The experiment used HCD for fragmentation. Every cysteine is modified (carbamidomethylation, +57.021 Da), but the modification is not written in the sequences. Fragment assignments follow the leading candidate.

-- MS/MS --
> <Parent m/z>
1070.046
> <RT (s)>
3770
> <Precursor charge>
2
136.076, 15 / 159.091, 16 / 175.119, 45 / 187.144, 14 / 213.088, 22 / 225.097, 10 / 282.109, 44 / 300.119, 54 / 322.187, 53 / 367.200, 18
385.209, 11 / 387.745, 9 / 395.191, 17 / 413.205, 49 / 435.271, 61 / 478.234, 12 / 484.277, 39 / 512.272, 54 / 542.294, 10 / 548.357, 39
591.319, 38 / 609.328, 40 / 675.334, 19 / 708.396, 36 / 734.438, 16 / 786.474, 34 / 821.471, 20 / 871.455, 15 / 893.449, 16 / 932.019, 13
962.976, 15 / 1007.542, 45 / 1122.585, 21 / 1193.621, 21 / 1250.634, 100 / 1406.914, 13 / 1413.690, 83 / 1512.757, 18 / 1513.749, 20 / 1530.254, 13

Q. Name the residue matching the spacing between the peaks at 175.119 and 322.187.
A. The observed gap, 147.068, agrees with the residue mass of phenylalanine (F), 147.068.

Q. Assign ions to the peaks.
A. imm Y = 136.08 | imm W = 159.09 | y1 = 175.12 | a2 = 187.14 | int PD = 213.09 | int PDS-H2O = 282.11 | int PDS = 300.12 | y2 = 322.19 | int LPDS = 413.21 | y3 = 435.27 | int PDSLV = 512.27 | y4 = 548.36 | b6-H2O = 609.33 | int PDSLVY = 675.33 | b7-H2O = 708.40 | y5 = 734.44 | y6 = 821.47 | b8-H2O = 871.46 | y16²⁺ = 962.98 | y7 = 1007.54 | y8 = 1122.59 | y9 = 1193.62 | y10 = 1250.63 | y11 = 1413.69 | y12 = 1512.76 | y12 isotope = 1513.75

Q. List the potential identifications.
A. TLPDSLVYGADWSWLLFR - near certain, 99%

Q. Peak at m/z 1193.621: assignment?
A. For m/z 1193.621, the assignment is y9: the last 9 residues (ADWSWLLFR), charge 1+.

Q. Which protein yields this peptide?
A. Diphthine methyltransferase (DPH7, Q9BTV6), residues 329 to 346.

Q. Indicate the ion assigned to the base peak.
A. mz=1250.634; ion=y10; description=the last 10 residues (GADWSWLLFR), charge 1+

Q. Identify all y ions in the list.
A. y1, y2, y3, y4, y5, y6, y7, y8, y9, y10, y11, y12 and y16.